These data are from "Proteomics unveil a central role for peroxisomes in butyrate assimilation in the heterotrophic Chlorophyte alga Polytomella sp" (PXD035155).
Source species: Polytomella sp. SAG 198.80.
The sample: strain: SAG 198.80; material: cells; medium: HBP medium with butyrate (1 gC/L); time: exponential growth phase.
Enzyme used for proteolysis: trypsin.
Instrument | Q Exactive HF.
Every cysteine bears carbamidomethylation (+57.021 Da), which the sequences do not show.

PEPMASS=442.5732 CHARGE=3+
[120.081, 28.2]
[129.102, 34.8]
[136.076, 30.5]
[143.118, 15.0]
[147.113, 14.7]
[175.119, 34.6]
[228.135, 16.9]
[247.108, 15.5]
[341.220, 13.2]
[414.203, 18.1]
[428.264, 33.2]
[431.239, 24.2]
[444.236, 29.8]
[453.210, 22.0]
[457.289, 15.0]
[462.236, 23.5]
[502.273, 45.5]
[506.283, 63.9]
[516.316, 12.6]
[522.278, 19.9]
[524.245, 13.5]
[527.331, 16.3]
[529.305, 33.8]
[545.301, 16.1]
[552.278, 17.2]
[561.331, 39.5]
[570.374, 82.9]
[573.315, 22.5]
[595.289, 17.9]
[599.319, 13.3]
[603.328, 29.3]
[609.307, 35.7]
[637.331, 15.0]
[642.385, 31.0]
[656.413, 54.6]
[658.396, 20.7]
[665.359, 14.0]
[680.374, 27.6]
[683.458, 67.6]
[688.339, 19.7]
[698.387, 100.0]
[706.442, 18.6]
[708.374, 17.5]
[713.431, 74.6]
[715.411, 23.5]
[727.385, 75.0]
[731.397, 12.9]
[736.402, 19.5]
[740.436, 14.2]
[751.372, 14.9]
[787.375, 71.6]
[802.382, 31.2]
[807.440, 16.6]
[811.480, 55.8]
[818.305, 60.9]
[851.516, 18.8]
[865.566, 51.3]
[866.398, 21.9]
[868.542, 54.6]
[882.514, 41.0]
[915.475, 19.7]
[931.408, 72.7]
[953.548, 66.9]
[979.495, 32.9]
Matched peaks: 120.08 = F immonium; 129.10 = y1-H2O; 136.08 = Y immonium; 147.11 = y1; 457.29 = y4; 570.37 = y5; 683.46 = y6; 851.52 = y8-NH3; 868.54 = y8
Call: M(+15.99)FYGQIIRPGK
Confidence in the match: 0.90
Modified residues: oxidation on M1 | Formula: C61H96N16O15S | Monoisotopic mass: 1324.6962 Da | Matched intensity: 17% | Bond coverage: 5 of 10 | Source protein: Nucleoplasmin-like domain-containing protein (PPAR00522_LOCUS6396, A0A7S0UVZ9) | Residues: 1-11 | Stretches of unproven order: M1-Y3, G4-Q5, R8-G10